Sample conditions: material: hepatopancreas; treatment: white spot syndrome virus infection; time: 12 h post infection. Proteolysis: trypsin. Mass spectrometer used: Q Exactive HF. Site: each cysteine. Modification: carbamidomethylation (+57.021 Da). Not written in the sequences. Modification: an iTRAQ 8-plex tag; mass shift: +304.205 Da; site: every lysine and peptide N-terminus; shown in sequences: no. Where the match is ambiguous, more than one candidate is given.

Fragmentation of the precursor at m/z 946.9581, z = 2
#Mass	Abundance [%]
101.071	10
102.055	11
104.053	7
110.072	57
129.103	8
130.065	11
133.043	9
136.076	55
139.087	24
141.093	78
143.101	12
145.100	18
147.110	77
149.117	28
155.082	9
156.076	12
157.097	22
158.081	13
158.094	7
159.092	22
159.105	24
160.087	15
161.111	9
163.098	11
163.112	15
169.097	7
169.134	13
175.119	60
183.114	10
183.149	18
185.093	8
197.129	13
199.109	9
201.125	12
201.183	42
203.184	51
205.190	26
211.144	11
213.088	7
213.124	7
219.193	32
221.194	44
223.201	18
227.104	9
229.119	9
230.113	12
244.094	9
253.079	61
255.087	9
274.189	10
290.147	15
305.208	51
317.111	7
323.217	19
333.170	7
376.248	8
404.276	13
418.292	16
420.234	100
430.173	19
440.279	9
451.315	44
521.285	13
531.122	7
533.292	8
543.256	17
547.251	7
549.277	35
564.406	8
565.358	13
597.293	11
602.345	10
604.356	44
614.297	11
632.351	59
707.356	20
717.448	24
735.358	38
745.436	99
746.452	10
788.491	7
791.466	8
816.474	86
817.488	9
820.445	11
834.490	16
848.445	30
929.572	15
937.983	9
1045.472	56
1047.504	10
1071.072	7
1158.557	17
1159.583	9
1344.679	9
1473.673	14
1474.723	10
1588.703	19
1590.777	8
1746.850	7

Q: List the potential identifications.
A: DEWLPSWQAGEDR
Probability: 99%
Alternative assignments: none close

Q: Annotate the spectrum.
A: imm Q = 101.071, imm E = 102.055, y1-NH3 = 158.094, imm W = 159.092, y1 = 175.119, y2 = 290.147, b1 = 420.234, a2 = 521.285, y5 = 547.251, b2 = 549.277, a3 = 707.356, b3 = 735.358, a4 = 820.445, b4 = 848.445, y9 = 1045.472, y10 = 1158.557, y12 = 1473.673, b10 = 1474.723

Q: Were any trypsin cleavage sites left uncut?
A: Zero.

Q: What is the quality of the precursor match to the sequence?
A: m/z calculated: 946.9576. Resulting error: +0.5 ppm.

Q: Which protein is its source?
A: Beta-1,3-glucan binding protein (C7M84_006199, A0A423TFV7), residues 362 to 374; the same sequence is also encoded elsewhere (other genes: 3).

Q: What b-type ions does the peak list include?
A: b1, b2, b3, b4 and b10.